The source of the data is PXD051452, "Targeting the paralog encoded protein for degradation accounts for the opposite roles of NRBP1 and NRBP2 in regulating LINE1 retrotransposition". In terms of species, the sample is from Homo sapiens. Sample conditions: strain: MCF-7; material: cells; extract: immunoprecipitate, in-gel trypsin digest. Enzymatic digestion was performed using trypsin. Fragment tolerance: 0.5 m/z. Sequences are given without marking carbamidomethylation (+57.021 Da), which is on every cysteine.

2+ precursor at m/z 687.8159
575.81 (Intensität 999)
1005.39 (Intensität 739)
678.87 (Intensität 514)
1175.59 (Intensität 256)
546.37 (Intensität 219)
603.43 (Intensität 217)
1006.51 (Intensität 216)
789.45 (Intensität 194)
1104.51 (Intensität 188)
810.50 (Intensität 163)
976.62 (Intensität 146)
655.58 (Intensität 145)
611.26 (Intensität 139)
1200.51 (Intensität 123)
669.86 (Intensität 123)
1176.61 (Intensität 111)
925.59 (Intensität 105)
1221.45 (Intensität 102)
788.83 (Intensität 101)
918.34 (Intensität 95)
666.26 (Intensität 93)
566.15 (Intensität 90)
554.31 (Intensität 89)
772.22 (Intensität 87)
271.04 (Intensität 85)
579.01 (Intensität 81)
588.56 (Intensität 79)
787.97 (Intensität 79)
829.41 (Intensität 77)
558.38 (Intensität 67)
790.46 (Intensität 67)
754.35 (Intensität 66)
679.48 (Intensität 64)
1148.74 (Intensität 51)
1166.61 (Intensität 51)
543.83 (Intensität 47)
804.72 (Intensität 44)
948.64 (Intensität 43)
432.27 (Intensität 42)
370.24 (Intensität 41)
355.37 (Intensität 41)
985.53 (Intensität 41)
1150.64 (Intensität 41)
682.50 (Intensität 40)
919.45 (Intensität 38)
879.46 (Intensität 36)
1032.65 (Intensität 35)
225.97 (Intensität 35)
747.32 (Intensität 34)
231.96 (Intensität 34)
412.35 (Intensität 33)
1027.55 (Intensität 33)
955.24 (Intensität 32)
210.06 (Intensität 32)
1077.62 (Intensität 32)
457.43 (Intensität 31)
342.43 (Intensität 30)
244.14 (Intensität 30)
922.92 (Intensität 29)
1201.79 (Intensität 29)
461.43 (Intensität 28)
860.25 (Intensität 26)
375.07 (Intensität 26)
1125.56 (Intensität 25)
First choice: AQAVSEDAGGNE[+14.0157]GR (90%)
PTMs: methylation on E12; Monoisotopic mass: 1373.6171 Da; Error: +0.1 ppm; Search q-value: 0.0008; Source protein: Eukaryotic translation initiation factor 3 subunit B (EIF3B, P55884); Precursor neutral mass: 1373.617 Da; Order not shown by the fragments: A1-Q2, D7-A8, G10-N11
Annotated peaks: [(231.96, "y2"), (271.04, "b3"), (370.24, "b4"), (375.07, "y3"), (457.43, "b5"), (546.37, "y5"), (558.38, "a6"), (603.43, "y6"), (678.87, "precursor-H2O(2+)"), (754.35, "b8-H2O"), (772.22, "b8"), (789.45, "y8"), (790.46, "y8+i"), (829.41, "b9"), (918.34, "y9"), (919.45, "y9+i"), (1005.39, "y10"), (1006.51, "y10+i"), (1104.51, "y11"), (1125.56, "b12-H2O"), (1175.59, "y12"), (1176.61, "y12+i"), (1200.51, "b13")]